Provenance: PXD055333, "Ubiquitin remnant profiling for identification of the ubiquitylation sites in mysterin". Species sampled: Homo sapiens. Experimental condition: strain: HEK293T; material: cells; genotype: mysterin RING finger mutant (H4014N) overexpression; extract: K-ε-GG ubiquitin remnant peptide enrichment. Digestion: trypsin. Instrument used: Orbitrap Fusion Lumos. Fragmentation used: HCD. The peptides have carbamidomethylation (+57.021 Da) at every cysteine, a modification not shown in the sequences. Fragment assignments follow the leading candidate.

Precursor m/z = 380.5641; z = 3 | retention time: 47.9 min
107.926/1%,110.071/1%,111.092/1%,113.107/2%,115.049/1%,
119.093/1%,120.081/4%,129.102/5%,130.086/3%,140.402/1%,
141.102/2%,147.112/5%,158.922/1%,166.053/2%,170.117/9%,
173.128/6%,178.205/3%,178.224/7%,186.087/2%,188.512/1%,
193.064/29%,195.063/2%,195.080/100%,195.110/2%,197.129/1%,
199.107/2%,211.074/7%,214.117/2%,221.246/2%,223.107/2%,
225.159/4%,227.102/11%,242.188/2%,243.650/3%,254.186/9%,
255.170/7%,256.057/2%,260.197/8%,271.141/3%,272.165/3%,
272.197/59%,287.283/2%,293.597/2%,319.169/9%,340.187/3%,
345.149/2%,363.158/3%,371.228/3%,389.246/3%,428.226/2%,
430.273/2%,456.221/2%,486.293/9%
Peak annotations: y1-H2O+ (129.102), y1-NH3+ (130.086), y1+ (147.112), y2-H2O+ (242.188), y4++ (243.650), y2+ (260.197), y3-H2O+ (371.228), y4+ (486.293)
Best candidate: LK(gg)GQIPEIK
Confidence: probable, 90%
Modified residues: a diglycine remnant of ubiquitin on K2
Formula: C51H90N14O15
Theoretical neutral mass: 1138.6710 Da
Error: -0.5 ppm
Precursor neutral mass: 1138.670 Da
Stretches of unproven order: L1-I5, P6-E7